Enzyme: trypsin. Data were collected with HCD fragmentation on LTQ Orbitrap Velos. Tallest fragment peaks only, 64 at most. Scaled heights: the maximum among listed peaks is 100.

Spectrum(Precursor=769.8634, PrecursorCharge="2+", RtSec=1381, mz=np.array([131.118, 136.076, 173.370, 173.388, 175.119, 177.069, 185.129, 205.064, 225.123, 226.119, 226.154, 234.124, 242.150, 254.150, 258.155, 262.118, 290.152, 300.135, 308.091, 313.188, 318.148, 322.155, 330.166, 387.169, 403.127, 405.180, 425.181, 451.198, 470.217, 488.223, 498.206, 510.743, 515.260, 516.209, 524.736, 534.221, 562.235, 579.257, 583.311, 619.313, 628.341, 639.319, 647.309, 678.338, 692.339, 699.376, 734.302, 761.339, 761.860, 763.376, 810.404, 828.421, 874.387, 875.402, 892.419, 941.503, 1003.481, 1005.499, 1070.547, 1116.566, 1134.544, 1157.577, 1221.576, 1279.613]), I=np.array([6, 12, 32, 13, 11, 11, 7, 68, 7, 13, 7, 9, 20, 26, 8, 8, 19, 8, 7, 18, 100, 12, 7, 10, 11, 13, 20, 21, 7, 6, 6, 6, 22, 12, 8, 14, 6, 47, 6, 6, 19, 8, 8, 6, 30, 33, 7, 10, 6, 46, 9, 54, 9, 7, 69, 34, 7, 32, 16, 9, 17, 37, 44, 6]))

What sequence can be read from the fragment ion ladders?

The neutral mass of the precursor (m/z 769.8634, 2+) is 1537.712 Da.

y-ion series, C-terminus onward, starting at 19.018 (water plus a proton):
y1 175.119: +156.101 = R
y2 322.155: +147.036 = M(+15.99)
y3 451.198: +129.043 = E
y4 579.257: +128.059 = Q
y5 692.339: +113.082 = L/I
y6 763.376: +71.037 = A
y7 892.419: +129.043 = E
y8 1005.499: +113.080 = L/I
y9 1134.544: +129.045 = E
y10 1221.576: +87.032 = S
Between the last y ion and the whole peptide (MH+): 317.14 = a stretch of undetermined residues

b series, read from the N-terminus, beginning at a proton (1.007):
b2 205.064: +204.057 = a gap, perhaps G + M(+15.99)
b3 318.148: +113.084 = L/I
b4 405.180: +87.032 = S
b5 534.221: +129.041 = E
b6 647.309: +113.088 = L/I

Result: {204.057}LSELEALQEM(+15.99)R, incomplete where a mass is shown. L stands for leucine or isoleucine, which have the same mass.

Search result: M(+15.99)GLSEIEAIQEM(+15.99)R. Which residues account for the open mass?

204.057 = M(+15.99)G (calculated 204.057)
Whole peptide: calculated 1537.712 Da, measured 1537.712.

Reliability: 99%
Labelled peaks:
| m/z | ion |
|---|---|
| 318.148 | b3 |
| 892.419 | y7 |
| 205.064 | b2 |
| 828.421 | y7-CH4SO |
| 579.257 | y4 |
| 763.376 | y6 |
| 1221.576 | y10 |
| 1157.577 | y10-CH4SO |
| 941.503 | y8-CH4SO |
| 699.376 | y6-CH4SO |
| 1005.499 | y8 |
| 692.339 | y5 |
| 254.150 | b3-CH4SO |
| 515.260 | y4-CH4SO |
| 451.198 | y3 |
| 242.150 | internal IQ |
| 628.341 | y5-CH4SO |
| 290.152 | a3 |
| 313.188 | internal AIQ |
| 1134.544 | y9 |
| 1070.547 | y9-CH4SO |
| 534.221 | b5 |
| 405.180 | b4 |
| 322.155 | y2 |
| 516.209 | b5-H2O |
| 175.119 | y1 |
| 177.069 | a2 |
| 387.169 | b4-H2O |
| 647.309 | b6 |
| 300.135 | b3-H2O |
| 258.155 | y2-CH4SO |
| 330.166 | internal LSE |
| 185.129 | internal AI |
| 562.235 | y4-NH3 |
| 583.311 | b6-CH4SO |
| 619.313 | a6 |